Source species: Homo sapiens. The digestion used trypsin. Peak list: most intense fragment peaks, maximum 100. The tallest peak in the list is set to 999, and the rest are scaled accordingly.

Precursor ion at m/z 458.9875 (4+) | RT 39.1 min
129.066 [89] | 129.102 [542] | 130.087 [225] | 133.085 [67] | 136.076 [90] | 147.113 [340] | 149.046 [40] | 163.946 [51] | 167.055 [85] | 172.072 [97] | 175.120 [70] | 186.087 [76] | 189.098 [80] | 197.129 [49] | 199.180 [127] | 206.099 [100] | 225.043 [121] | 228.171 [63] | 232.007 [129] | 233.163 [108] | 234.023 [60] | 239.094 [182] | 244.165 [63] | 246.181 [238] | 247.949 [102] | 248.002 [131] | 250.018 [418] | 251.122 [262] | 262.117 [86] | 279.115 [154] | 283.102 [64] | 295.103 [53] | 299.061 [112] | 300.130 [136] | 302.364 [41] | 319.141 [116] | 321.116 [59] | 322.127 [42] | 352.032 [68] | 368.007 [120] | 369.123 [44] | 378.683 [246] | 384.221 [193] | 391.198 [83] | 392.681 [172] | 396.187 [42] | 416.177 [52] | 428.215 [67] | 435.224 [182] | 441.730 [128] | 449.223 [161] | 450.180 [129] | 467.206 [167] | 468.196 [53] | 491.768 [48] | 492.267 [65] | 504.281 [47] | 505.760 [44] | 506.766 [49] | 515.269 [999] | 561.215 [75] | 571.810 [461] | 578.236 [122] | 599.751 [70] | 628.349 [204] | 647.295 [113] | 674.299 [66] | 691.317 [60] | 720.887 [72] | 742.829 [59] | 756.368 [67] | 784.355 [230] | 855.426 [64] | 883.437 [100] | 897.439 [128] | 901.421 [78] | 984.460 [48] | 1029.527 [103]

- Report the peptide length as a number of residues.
  Its length is 15 residues.

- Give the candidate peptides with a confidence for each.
  MFNGQLLFDRPMHVK, probability 99%

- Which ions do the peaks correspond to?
  y1-H2O: 129.102
y1-NH3: 130.087
y1: 147.113
y2-H2O: 228.171
y2: 246.181
a2: 251.122
b2: 279.115
int NGQ: 300.130
int FNG: 319.141
y6++: 384.221
y7++: 441.730
b4: 450.180
y8++: 515.269
b5-NH3: 561.215
y9++: 571.810
b5: 578.236
y10++: 628.349
b6-NH3: 674.299
b6: 691.317
y12++: 720.887
y8: 1029.527

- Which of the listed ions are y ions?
  y1, y2, y6, y7, y8, y9, y10 and y12.